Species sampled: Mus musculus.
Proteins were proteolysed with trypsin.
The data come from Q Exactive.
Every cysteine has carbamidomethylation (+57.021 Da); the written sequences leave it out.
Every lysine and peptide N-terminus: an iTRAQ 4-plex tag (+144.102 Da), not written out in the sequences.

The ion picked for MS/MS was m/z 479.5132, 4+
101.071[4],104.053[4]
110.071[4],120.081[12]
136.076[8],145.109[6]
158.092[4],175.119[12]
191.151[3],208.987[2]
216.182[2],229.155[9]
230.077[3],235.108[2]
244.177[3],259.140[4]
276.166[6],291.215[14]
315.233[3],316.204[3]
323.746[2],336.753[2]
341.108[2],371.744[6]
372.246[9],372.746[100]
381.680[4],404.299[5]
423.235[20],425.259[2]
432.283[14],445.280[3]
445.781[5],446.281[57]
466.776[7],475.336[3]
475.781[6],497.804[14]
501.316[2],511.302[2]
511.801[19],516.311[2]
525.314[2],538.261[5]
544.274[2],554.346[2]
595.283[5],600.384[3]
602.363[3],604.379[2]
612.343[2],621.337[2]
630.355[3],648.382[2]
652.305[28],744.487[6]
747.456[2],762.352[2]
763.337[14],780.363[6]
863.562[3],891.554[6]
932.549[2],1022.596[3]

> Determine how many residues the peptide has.
The peptide is 14 residues long.

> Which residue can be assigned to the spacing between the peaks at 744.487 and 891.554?
For a gap of 147.067, the match is phenylalanine (F), with residue mass 147.068.

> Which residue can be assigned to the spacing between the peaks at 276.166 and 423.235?
For a gap of 147.069, the match is phenylalanine (F), with residue mass 147.068.

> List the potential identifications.
VIKDFMIQGGDFTR
Reliability: very strong
Next best: none in contention

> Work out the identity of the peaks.
101.071: Imm-Q
104.053: Imm-M
120.081: Imm-F
145.109: tag ion
158.092: y1-17
175.119: y1
216.182: a1
230.077: internal-GGD
244.177: b1
259.140: y2-17
276.166: y2
315.233: b3^2+
372.746: b4^2+
381.680: y7-18^2+
423.235: y3
446.281: b5^2+
501.316: internal-IKD
511.801: b6^2+
538.261: y4
595.283: y5
648.382: internal-IKDF
652.305: y6
744.487: b4
762.352: y7-18
763.337: y7-17
780.363: y7
863.562: a5
891.554: b5
1022.596: b6

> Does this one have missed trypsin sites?
Cleavage did not occur after K3; the total is 1.